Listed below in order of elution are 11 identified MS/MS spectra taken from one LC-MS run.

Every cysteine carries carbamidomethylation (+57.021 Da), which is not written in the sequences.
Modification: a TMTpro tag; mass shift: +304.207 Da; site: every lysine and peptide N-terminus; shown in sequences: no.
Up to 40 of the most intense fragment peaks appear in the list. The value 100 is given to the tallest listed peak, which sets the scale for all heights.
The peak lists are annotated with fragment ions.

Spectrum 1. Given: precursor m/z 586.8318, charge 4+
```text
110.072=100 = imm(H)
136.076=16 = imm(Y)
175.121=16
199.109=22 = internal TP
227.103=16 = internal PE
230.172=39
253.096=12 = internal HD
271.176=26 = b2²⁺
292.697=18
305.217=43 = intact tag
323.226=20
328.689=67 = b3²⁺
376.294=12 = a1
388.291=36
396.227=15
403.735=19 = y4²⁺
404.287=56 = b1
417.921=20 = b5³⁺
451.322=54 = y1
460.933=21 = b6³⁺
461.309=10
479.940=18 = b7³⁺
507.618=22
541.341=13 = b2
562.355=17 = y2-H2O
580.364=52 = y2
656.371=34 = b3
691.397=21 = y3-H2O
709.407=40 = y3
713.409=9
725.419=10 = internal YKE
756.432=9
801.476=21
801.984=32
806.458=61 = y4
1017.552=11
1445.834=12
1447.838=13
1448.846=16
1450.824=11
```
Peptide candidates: {"VHDYKEGTPEEK": "99%"}
Chemical formula: C86[13C]21H169N19[15N]6O32; Monoisotopic mass: 2343.2892 Da; Explained intensity: 71%; Protein's organism: Mus musculus; Neutral mass: 2343.298 Da; Stretches of unproven order: Y4-K5

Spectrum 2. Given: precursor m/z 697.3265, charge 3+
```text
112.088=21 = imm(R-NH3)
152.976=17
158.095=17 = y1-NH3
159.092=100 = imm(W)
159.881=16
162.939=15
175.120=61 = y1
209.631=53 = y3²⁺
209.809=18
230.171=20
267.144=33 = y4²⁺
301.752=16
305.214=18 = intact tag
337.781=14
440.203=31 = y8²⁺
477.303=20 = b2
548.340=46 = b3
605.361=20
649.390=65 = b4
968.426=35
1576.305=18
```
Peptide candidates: {"ATATWCTDSGSDDSRR": "90%"}
Chemical formula: C77[13C]7H133N25[15N]2O33S; Monoisotopic mass: 2088.9455 Da; Explained intensity: 71%; Protein's organism: Mus musculus; Neutral mass: 2088.958 Da; Stretches of unproven order: A1-T2, W5-D8, S9-D12, S14-R15

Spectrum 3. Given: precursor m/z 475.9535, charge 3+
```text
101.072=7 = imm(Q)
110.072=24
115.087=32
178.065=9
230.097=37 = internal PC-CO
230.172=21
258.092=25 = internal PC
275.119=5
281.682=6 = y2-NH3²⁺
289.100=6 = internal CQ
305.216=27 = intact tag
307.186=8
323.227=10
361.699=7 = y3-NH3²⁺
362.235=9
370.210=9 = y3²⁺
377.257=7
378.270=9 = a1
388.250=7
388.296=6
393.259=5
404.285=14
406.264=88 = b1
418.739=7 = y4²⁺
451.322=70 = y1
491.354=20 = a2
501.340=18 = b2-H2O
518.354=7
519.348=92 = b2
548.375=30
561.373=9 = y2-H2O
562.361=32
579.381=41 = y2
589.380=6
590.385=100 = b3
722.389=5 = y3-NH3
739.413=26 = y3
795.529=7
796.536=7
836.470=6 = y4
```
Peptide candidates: {"TIAPCQK": "99%"}
Chemical formula: C50[13C]14H110N12[15N]4O17S; Monoisotopic mass: 1424.8307 Da; Explained intensity: 72%; Protein's organism: Mus musculus; Neutral mass: 1424.839 Da; Stretches of unproven order: none

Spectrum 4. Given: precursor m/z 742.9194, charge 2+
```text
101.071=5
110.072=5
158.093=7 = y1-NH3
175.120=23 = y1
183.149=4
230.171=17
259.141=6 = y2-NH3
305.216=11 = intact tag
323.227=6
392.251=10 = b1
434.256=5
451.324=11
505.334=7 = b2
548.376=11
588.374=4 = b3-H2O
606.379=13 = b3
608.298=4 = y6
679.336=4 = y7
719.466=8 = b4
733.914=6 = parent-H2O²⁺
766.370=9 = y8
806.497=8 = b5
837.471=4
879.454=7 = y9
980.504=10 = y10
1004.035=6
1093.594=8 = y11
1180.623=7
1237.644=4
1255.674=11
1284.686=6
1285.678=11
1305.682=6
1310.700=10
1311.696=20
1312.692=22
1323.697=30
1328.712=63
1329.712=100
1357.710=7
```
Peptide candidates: {"SLTISASGSTTR": "99%"}
Chemical formula: C55[13C]7H110N16[15N]2O23; Monoisotopic mass: 1483.8167 Da; Explained intensity: 28%; Protein's organism: Mus musculus; Neutral mass: 1483.824 Da; Stretches of unproven order: S7-T11

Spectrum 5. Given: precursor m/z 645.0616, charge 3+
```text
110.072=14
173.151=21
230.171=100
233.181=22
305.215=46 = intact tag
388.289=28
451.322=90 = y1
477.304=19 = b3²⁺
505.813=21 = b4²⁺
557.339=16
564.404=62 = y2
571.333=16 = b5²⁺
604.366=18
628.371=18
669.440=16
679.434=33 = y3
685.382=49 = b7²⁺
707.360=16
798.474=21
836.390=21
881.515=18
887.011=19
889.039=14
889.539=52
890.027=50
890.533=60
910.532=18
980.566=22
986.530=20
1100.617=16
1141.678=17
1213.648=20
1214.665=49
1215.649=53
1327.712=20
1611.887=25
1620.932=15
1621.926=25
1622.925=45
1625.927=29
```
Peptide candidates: {"SKEGMIDIK": "99%"}
Chemical formula: C67[13C]21H152N14[15N]6O24S; Monoisotopic mass: 1932.1536 Da; Explained intensity: 27%; Protein's organism: Mus musculus; Neutral mass: 1932.163 Da; Stretches of unproven order: S1-E3

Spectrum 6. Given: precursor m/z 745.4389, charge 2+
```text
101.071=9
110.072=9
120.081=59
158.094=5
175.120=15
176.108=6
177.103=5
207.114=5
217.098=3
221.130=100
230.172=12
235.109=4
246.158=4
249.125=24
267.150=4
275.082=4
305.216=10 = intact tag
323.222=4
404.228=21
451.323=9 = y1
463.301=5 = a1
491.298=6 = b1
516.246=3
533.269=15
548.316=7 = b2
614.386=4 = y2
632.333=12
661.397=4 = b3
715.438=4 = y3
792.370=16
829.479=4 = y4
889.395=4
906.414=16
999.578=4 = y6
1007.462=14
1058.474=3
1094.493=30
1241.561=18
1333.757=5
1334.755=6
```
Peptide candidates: {"WGINTYK": "90%"}
Chemical formula: C58[13C]14H110N12[15N]4O17; Monoisotopic mass: 1488.8586 Da; Explained intensity: 12%; Protein's organism: Mus musculus; Neutral mass: 1488.863 Da; Stretches of unproven order: none

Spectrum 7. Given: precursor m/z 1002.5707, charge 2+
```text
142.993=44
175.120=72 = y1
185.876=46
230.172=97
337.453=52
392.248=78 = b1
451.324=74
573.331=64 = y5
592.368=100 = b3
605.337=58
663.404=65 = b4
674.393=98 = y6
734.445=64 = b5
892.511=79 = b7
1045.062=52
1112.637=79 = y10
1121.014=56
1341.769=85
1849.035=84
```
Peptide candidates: {"SLSAASAPLVETSTPLR": "99%"}
Chemical formula: C81[13C]7H151N21[15N]2O29; Monoisotopic mass: 2003.1224 Da; Explained intensity: 52%; Protein's organism: Mus musculus; Neutral mass: 2003.127 Da; Stretches of unproven order: L2-S3, S6-A7, P8-E11, S13-L16

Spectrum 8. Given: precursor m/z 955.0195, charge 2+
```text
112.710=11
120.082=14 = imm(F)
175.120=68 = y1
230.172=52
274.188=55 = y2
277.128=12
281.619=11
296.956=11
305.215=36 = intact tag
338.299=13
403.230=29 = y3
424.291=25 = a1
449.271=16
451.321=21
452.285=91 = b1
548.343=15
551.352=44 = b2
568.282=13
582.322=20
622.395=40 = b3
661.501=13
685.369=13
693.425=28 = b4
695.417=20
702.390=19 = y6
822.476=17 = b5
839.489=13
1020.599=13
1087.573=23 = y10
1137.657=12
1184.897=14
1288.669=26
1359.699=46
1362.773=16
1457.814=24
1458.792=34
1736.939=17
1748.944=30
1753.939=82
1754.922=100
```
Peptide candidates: {"FVAAEQSVALGEEVR": "90%"}
Chemical formula: C78[13C]7H138N20[15N]2O27; Monoisotopic mass: 1908.0277 Da; Explained intensity: 42%; Protein's organism: Mus musculus; Neutral mass: 1908.024 Da; Stretches of unproven order: Q6-A9, L10-E12

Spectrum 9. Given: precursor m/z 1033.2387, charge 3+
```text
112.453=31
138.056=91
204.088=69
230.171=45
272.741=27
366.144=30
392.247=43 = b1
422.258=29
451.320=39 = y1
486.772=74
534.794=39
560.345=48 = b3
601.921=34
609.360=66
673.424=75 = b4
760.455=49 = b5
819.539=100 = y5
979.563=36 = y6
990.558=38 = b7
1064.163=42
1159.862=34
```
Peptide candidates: {"SPAISTENISSVVPMSTLCPLGTK": "90%"}
Chemical formula: C122[13C]14H231N29[15N]4O43S2; Monoisotopic mass: 3096.6696 Da; Explained intensity: 41%; Protein's organism: Mus musculus; Neutral mass: 3096.694 Da; Stretches of unproven order: P2-A3, T6-E7, N8-L18, P20-T23

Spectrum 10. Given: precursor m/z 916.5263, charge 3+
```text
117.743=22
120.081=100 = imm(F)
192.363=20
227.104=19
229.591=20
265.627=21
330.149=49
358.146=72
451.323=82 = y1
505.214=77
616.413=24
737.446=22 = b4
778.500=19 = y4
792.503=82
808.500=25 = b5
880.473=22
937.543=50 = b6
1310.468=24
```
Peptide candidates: {"FLTAAEFDSVFINIPDLVK": "90%"}
Chemical formula: C118[13C]14H205N23[15N]4O35; Monoisotopic mass: 2746.5443 Da; Explained intensity: 40%; Protein's organism: Mus musculus; Neutral mass: 2746.557 Da; Stretches of unproven order: F1-A4, F7-P15, D16-V18

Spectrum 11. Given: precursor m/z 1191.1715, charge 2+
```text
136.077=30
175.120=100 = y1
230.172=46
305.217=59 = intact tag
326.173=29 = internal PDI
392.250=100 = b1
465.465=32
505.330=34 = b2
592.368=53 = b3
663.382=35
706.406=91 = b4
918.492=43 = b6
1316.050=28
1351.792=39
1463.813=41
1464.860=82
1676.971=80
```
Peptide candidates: {"SLSNPDIASETLTLLSFLR": "90%"}
Chemical formula: C100[13C]7H178N24[15N]2O34; Monoisotopic mass: 2380.3174 Da; Explained intensity: 55%; Protein's organism: Mus musculus; Neutral mass: 2380.328 Da; Stretches of unproven order: P5-D6, I7-L18

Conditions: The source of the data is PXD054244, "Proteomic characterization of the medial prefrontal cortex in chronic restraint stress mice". The sample material stems from Mus musculus. Experimental condition: material: medial prefrontal cortex. The protease here was trypsin. The instrument was Orbitrap Fusion Lumos.